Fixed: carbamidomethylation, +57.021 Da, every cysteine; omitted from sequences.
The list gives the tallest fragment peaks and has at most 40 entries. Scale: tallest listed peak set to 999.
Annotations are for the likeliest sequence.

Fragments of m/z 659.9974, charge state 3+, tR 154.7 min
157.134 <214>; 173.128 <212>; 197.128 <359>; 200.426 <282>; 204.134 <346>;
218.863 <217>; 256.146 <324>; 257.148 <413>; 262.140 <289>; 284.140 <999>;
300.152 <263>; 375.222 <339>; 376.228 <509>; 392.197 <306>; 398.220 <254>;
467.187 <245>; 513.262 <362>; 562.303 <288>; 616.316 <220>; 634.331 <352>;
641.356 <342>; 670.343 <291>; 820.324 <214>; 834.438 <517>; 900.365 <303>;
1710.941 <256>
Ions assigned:
204.13	y2 +GK
392.20	y4 +GM
634.33	y6 +LE
834.44	y8 +SI
616.32	y6-H2O
900.37	b9-H2O
Shortlist:
#1 NSNTEEAATLLSILEGMGK 0.60
Precursor neutral mass: 1976.970 Da

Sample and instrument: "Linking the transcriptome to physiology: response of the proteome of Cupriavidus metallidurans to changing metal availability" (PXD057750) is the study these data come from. The sample comes from Cupriavidus metallidurans CH34. The proteins had been digested by trypsin. Which instrument and fragmentation? Orbitrap Exploris 480 and HCD.